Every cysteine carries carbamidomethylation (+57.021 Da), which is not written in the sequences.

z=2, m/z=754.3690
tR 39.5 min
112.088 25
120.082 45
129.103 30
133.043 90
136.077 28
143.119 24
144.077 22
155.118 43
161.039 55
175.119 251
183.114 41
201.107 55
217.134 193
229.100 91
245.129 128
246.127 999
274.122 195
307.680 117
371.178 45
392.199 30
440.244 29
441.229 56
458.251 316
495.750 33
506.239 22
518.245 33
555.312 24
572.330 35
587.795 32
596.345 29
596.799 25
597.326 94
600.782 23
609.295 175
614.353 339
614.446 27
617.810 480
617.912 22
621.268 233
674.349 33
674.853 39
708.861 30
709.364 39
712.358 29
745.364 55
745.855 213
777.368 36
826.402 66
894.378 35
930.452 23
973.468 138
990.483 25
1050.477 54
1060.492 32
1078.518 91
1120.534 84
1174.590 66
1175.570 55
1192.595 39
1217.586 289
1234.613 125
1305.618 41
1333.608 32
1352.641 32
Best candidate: CLPFFNDRPWR
Confidence: 0.99
Also possible: nothing close
Molecular formula: C70H98N20O16S; Precursor error: +2.9 ppm; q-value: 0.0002; Residues whose order the peaks leave open: F5-D7, P9-W10
What each peak is:
- 175.119: y1
- 458.251: y3
- 614.353: y4
- 990.483: y7
- 495.750: y7^2
- 1234.613: y9
- 617.810: y9^2
- 674.349: y10^2
- 274.122: b2
- 371.178: b3
- 518.245: b4
- 894.378: b7
- 1050.477: b8
- 1333.608: b10
- 440.244: y3-H2O
- 441.229: y3-NH3
- 596.345: y4-H2O
- 597.326: y4-NH3
- 712.358: y5-NH3
- 826.402: y6-NH3
- 973.468: y7-NH3
- 1120.534: y8-NH3
- 1217.586: y9-NH3
- 609.295: y9-NH3^2
- 133.043: a1
- 246.127: a2
- 1305.618: a10
- 745.364: p-H2O^2
- 745.855: p-NH3^2
- 217.134: internal PF-CO
- 245.129: internal PF
- 392.199: internal PFF
- 506.239: internal PFFN
- 621.268: internal PFFND
- 777.368: internal PFFNDR
- 112.088: imm(R-NH3)
- 120.082: imm(F)
- 674.853: y10^2 iso1

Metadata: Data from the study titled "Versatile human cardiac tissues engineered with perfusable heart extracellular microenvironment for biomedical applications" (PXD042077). The sample is from Sus scrofa domesticus. Conditions of this sample: material: decellularized heart extracellular matrix hydrogel. Digestion enzyme: trypsin. The mass spectrometer used was Q Exactive HF, with HCD as the fragmentation method.